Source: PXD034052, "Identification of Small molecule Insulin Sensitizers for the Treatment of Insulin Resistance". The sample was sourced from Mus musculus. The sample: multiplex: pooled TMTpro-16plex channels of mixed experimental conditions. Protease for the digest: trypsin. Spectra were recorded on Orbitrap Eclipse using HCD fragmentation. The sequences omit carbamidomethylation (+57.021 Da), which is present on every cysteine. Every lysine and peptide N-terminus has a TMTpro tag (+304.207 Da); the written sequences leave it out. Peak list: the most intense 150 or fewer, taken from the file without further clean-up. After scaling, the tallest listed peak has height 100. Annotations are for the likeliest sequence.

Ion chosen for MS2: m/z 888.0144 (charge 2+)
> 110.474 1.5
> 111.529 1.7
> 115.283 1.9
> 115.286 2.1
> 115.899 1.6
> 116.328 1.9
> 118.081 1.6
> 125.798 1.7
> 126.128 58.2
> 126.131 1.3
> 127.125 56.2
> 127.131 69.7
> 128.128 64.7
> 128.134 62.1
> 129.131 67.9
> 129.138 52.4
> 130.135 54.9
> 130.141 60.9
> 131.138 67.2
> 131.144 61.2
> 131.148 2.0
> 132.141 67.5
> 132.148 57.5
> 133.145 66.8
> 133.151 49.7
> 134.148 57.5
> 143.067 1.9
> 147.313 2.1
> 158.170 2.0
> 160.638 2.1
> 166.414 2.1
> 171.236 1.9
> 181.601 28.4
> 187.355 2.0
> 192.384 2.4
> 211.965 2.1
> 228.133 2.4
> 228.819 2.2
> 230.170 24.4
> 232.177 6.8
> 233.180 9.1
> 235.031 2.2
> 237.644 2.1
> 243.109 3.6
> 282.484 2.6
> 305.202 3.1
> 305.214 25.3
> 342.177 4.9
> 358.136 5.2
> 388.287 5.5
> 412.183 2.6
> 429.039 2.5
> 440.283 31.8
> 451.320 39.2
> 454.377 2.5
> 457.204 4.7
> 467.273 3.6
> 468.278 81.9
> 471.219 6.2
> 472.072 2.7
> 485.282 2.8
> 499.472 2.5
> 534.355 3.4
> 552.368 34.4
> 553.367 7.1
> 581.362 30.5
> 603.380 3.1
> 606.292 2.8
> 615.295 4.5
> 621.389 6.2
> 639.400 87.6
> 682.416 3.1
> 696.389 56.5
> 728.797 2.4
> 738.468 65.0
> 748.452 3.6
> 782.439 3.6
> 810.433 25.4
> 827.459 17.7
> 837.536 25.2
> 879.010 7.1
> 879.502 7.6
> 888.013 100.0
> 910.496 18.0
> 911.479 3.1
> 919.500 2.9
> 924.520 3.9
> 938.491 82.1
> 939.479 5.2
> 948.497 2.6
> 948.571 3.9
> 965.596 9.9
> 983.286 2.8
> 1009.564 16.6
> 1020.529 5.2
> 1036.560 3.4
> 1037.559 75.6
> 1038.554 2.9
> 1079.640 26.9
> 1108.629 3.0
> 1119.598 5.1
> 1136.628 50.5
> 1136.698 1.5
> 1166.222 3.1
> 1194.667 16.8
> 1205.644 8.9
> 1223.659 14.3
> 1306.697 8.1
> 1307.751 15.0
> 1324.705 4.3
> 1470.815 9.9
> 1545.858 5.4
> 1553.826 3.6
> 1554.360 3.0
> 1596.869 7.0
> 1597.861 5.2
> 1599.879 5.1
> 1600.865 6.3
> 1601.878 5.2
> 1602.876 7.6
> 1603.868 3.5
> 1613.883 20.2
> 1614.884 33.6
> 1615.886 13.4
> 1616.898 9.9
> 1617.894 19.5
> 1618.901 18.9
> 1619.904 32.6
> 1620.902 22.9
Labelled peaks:
126.13,reporter ion
126.13,reporter ion
127.13,reporter ion
127.13,reporter ion
128.13,reporter ion
128.13,reporter ion
129.13,reporter ion
129.14,reporter ion
130.14,reporter ion
130.14,reporter ion
131.14,reporter ion
131.14,reporter ion
131.15,reporter ion
132.14,reporter ion
132.15,reporter ion
133.15,reporter ion
133.15,reporter ion
134.15,reporter ion
228.13,int(QV)
243.11,int(NQ)
305.21,tag ion
342.18,int(NQV)
358.14,int(DNQ)
440.28,a1
451.32,y1
457.20,int(DNQV)
468.28,b1
471.22,int(IDNQ)
534.36,y2-H2O
552.37,y2
553.37,y2 isotope
581.36,b2
621.39,y3-H2O
639.40,y3
696.39,b3
738.47,y4
782.44,a4
810.43,b4
837.54,y5
879.01,precursor-H2O 2+
888.01,precursor 2+
910.50,a5
938.49,b5
948.57,y6-NH3
965.60,y6
1009.56,a6
1020.53,b6-NH3
1037.56,b6
1038.55,b6 isotope
1079.64,y7
1108.63,a7
1119.60,b7-NH3
1136.63,b7
1194.67,y8
1205.64,b8-H2O
1223.66,b8
1306.70,b9-H2O
1307.75,y9
1324.71,b9
Matches: {"YIDNQVVSTK": "99%"}
Chemical formula: C67[13C]14H133N15[15N]4O24
Theoretical neutral mass: 1774.0122 Da
Precursor mass error: +1.2 ppm
Share of listed intensity explained: 82%
Bonds covered: 9 of 9
From protein: CUE domain-containing protein 2 (Cuedc2, Q9CXX9)
Location: 244-253
Measured neutral mass: 1774.014 Da
Order not fixed by the main ion series: none